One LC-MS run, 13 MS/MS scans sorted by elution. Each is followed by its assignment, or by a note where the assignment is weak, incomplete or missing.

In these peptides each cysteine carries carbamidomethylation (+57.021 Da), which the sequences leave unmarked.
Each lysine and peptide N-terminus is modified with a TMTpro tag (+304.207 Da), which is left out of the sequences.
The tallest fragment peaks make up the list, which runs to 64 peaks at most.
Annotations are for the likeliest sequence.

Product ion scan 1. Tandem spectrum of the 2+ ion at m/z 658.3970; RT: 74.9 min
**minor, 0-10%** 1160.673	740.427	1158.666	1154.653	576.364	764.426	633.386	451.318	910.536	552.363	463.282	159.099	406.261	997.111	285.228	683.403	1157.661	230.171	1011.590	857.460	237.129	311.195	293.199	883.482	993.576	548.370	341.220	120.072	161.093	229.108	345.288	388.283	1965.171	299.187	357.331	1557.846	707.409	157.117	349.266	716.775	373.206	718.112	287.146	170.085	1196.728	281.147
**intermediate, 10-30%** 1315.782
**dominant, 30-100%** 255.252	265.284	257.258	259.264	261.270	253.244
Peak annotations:
ion	m/z
y1	451.318
b2	463.282
a3	548.370
y2	552.363
b3	576.364
b4	707.409
y4	740.427
b5	764.426
parent	1315.782
Leading candidate: GTIMGTK [65%]; or TGIMGTK [25%]
These differ by one swap of neighbours.
Neutral mass: 1314.779 Da

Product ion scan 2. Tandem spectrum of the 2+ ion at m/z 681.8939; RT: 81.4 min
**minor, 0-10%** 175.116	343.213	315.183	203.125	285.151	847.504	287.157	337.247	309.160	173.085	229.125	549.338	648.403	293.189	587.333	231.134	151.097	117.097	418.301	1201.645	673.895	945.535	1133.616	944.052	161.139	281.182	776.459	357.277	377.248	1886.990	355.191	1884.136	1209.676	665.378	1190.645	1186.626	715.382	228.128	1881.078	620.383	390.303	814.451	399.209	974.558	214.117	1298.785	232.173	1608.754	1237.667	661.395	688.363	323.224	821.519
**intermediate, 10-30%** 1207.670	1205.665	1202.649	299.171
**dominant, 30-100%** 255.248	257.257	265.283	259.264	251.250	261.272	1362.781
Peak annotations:
ion	m/z
y1	175.116
a1	390.303
y7-NH3++	399.209
b1	418.301
b2	549.338
y5	587.333
b3	648.403
y6	715.382
b4	776.459
y7	814.451
b5	847.504
parent	1362.781
Leading candidate: LMVQAVNQR [90%]
Mods: only the fixed ones | Share of listed intensity explained: 13% | Neutral mass: 1361.773 Da

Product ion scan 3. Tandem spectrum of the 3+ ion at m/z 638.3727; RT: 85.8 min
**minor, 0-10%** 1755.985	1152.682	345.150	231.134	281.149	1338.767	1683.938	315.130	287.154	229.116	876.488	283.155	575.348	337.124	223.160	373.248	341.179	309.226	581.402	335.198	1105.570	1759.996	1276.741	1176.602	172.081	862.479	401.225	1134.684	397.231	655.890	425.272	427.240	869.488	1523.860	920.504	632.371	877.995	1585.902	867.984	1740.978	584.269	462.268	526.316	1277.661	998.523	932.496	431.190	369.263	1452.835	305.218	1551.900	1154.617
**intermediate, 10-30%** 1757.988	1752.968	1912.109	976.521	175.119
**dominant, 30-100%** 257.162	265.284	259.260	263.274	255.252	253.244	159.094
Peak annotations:
ion	m/z
Imm-W	159.094
y1	175.119
y2-NH3	257.162
internal AEGG	315.130
b1++	369.263
y4	462.268
y5	575.348
parent-H2O+++	632.371
y7	862.479
y9	976.521
y10	1105.570
b6-H2O	1134.684
b6	1152.682
y11	1176.602
b7	1338.767
Leading candidate: KAEGGTWLSTVR [99%]
Mods: only the fixed ones | Share of listed intensity explained: 24% | Neutral mass: 1912.096 Da

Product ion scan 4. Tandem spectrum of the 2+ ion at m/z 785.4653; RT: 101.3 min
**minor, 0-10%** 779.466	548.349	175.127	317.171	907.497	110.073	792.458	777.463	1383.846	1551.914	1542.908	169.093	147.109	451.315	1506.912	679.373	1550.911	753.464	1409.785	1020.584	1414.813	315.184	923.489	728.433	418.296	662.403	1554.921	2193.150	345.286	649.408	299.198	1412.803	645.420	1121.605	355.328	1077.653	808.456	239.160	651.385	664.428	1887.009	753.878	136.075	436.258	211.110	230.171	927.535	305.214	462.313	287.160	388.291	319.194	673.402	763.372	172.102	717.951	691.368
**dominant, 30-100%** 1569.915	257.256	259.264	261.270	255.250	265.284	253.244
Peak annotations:
ion	m/z
tag ion	305.214
y1	451.315
a3	651.385
y3	664.428
b3	679.373
b4	792.458
y6	1077.653
parent	1569.915
Leading candidate: STWLNNVK [90%]
Mods: only the fixed ones | Share of listed intensity explained: 18% | Neutral mass: 1568.916 Da

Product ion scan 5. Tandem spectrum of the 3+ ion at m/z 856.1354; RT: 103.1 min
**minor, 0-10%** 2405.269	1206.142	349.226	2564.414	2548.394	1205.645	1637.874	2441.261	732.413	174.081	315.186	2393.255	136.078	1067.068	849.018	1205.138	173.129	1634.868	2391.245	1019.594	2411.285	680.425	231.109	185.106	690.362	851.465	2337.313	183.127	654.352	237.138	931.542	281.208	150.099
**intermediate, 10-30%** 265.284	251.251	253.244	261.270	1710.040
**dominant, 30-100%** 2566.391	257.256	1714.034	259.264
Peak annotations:
ion	m/z
Imm-Y	136.078
b4	732.413
y17++	1067.068
y12	1634.868
parent	2566.391
Leading candidate: EALNSLSQLSYSTSSSKR [60%]
Neutral mass: 2565.384 Da

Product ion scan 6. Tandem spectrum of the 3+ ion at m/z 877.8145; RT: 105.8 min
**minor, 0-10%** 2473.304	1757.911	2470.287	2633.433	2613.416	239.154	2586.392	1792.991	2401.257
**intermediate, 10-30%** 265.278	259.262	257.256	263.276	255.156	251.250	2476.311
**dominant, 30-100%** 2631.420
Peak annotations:
ion	m/z
y13	1792.991
parent	2631.420
Leading candidate: NCFLCATVTTERPVQVK [60%]
Neutral mass: 2630.422 Da

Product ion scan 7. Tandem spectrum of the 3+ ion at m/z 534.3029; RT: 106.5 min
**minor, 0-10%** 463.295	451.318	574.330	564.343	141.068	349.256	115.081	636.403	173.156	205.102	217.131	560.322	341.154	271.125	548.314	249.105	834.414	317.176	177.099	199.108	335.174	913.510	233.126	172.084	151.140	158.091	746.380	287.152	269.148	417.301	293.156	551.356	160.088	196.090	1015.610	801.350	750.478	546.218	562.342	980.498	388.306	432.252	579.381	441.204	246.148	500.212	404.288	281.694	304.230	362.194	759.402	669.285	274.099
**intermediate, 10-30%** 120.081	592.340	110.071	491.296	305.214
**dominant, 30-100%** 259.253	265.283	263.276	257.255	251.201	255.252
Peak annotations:
ion	m/z
Imm-F	120.081
tag ion	305.214
y1	451.318
b1	491.296
a2	564.343
b2-H2O	574.330
y2	579.381
b2	592.340
y3	636.403
Leading candidate: WTPFEGQK [90%]
Mods: only the fixed ones | Share of listed intensity explained: 14% | Neutral mass: 1599.887 Da

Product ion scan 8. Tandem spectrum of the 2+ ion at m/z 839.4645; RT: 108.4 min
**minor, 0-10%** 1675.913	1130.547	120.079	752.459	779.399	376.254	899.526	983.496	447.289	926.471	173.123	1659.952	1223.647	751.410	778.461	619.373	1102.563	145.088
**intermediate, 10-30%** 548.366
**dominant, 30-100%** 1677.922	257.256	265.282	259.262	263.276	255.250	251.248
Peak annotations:
ion	m/z
Imm-F	120.079
b1	376.254
b2	447.289
y2	548.366
b4	619.373
a5	751.410
y4	752.459
b5	779.399
y5	899.526
b6	926.471
b7	983.496
a8	1102.563
b8	1130.547
parent	1677.922
Leading candidate: AATACFGFPK [90%]
Mods: only the fixed ones | Share of listed intensity explained: 37% | Protein: tRNA (adenine(58)-N(1))-methyltransferase non-catalytic subunit TRM6 (Trmt6, G3GSC9) | Residues: 239-248 | Species: Cricetulus griseus | Neutral mass: 1676.914 Da

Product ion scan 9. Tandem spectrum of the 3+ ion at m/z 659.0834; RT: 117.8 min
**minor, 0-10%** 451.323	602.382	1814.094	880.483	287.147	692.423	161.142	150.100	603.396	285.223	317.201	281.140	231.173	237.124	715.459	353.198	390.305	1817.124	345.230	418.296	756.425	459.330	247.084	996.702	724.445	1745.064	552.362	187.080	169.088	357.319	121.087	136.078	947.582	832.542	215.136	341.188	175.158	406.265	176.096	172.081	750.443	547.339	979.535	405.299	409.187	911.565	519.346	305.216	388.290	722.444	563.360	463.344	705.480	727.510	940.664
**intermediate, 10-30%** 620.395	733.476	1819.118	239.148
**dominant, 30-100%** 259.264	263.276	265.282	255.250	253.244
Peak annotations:
ion	m/z
tag ion	305.216
a1	390.305
b1	418.296
y1	451.323
a2	519.346
b2	547.339
b5	880.483
b6	979.535
y3	996.702
Leading candidate: IEGFEVLKK [90%]
Mods: only the fixed ones | Share of listed intensity explained: 4% | Protein: Protein phosphatase 1 regulatory subunit 7 (Ppp1r7, A0A8C2LDW2) | Residues: 92-100 | Species: Cricetulus griseus | Neutral mass: 1974.228 Da
Further peaks fit a co-eluting peptide: TLTIVDTGIGM[Oxidation]TK, 3+, precursor 658.72. Ions: y2 552.362, b3 620.395, b4 733.476, y4 756.425, b5 832.542

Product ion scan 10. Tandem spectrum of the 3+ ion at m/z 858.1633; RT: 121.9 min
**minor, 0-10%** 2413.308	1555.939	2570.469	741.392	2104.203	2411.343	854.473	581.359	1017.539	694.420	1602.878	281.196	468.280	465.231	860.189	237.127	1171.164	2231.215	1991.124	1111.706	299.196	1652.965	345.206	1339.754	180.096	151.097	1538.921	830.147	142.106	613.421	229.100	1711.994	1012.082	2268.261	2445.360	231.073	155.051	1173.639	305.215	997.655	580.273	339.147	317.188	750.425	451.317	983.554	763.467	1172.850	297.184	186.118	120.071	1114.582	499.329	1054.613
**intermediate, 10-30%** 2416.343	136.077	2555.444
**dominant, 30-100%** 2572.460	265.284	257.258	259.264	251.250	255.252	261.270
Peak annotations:
ion	m/z
Imm-Y	136.077
tag ion	305.215
y1	451.317
b1	468.280
y3++	499.329
b2	581.359
y6++	694.420
b3	741.392
b4	854.473
y3	997.655
b5	1017.539
y4	1111.706
b6	1114.582
y8-NH3	1538.921
y8	1555.939
parent	2572.460
Leading candidate: YICIYPAYLNNKK [90%]
Mods: only the fixed ones | Share of listed intensity explained: 27% | Protein: Signal recognition particle 19 kDa protein (Srp19, A0A3L7I977) | Residues: 15-27 | Species: Cricetulus griseus | Neutral mass: 2571.468 Da

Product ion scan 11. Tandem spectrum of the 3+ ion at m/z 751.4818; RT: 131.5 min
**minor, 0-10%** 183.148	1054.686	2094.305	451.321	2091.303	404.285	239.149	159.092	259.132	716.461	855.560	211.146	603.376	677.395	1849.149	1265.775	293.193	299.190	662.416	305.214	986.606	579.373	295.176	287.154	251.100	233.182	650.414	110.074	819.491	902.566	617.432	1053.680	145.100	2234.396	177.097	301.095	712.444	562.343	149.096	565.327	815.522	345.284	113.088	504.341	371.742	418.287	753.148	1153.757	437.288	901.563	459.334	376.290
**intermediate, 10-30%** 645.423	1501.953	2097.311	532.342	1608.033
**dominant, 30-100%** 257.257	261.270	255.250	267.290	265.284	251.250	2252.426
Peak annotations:
ion	m/z
tag ion	305.214
a1	376.290
b1	404.285
y1	451.321
a2	504.341
b2	532.342
a3	617.432
b3	645.423
b5	855.560
b11++	901.563
b6	986.606
y4	1054.686
y5	1153.757
y9	1608.033
y11	1849.149
parent	2252.426
Leading candidate: VQIPIMLVGNKK [90%]
Mods: only the fixed ones | Share of listed intensity explained: 16% | Neutral mass: 2251.424 Da

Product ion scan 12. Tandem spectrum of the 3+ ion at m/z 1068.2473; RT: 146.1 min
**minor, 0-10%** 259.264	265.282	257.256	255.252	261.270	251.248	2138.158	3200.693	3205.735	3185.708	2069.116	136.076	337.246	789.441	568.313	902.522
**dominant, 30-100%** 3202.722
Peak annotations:
ion	m/z
Imm-Y	136.076
b5	789.441
b6	902.522
y15	2069.116
parent	3202.722
Leading candidate: AENGLLMTPCYTANFVAPEVLKR [60%]
Neutral mass: 3201.720 Da

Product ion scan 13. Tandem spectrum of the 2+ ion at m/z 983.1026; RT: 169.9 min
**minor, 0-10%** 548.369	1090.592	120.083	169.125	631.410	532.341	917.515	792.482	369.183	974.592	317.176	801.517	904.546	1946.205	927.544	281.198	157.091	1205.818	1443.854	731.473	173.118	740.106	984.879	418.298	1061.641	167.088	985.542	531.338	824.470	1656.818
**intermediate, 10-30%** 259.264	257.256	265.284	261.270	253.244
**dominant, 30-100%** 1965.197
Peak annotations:
ion	m/z
Imm-F	120.083
b1	418.298
b2	532.341
y2	548.369
b3	631.410
b5	801.517
y5	904.546
parent-NH3++	974.592
parent	1965.197
Leading candidate: LNVVAFLNELPK [90%]
Mods: only the fixed ones | Share of listed intensity explained: 43% | Neutral mass: 1964.191 Da

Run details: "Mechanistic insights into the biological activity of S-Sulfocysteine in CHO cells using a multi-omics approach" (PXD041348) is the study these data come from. Sample: Cricetulus griseus. Experimental condition: run type: fraction series; strain: CHO-K1 GS; material: cells; extract: tryptic peptides, high pH reversed-phase fraction; fraction: fraction 4. Protease: trypsin. Instrument used: timsTOF Pro.